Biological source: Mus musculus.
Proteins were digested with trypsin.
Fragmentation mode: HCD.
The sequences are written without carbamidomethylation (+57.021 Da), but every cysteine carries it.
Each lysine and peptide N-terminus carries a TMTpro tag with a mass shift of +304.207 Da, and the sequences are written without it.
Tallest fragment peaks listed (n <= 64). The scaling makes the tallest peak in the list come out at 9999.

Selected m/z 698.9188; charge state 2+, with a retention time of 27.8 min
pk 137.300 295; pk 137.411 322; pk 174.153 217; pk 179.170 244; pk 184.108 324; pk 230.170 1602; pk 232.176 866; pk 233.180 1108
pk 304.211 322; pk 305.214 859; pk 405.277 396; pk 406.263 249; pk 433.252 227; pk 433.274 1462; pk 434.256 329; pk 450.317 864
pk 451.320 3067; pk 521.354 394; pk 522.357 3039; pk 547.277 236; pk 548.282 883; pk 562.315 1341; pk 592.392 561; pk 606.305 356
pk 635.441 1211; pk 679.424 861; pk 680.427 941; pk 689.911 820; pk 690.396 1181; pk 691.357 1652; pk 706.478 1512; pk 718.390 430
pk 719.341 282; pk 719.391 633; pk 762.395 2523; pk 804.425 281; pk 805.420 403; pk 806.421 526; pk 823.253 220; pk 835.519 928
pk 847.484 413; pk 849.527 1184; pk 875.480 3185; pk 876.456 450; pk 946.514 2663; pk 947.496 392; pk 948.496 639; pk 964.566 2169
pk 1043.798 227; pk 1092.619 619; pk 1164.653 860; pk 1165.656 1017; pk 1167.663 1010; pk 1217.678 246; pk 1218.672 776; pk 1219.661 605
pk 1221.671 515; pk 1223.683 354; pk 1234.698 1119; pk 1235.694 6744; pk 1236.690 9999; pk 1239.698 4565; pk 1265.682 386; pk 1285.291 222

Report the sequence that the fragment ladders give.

With m/z 698.9188 and charge 2+, the precursor has a neutral mass of 1395.823 Da.

The y series is read from the C-terminus and starts from water plus a proton (19.018):
y1 451.320: +432.302 = K(+304.21)
y2 522.357: +71.037 = A
y3 635.441: +113.084 = L/I
y4 706.478: +71.037 = A
y5 835.519: +129.041 = E
y6 964.566: +129.047 = E
Step from the final y ion to the whole peptide (MH+): 432.26 = Q with the terminal +304.21

b ions in order from the N-terminus, measured from a proton (1.007):
b1 433.274: +432.267 = Q with the terminal +304.21
b2 562.315: +129.041 = E
b3 691.357: +129.042 = E
b4 762.395: +71.038 = A
b5 875.480: +113.085 = L/I
b6 946.514: +71.034 = A
Last b ion to MH+ minus water: 432.31 = K(+304.21)

QEEALAK, calculated mass 1395.822 Da, is the peptide that was matched. The steps do not tell L from I, so the letters chosen there are not shown by the ladders.

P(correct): 99%
Peak labels: 875.480 (b5), 451.320 (y1), 522.357 (y2), 946.514 (b6), 762.395 (b4), 964.566 (y6), 691.357 (b3), 706.478 (y4), 433.274 (b1), 562.315 (b2), 635.441 (y3), 835.519 (y5), 305.214 (cleaved tag), 689.911 (parent-H2O 2+), 847.484 (a5), 405.277 (a1)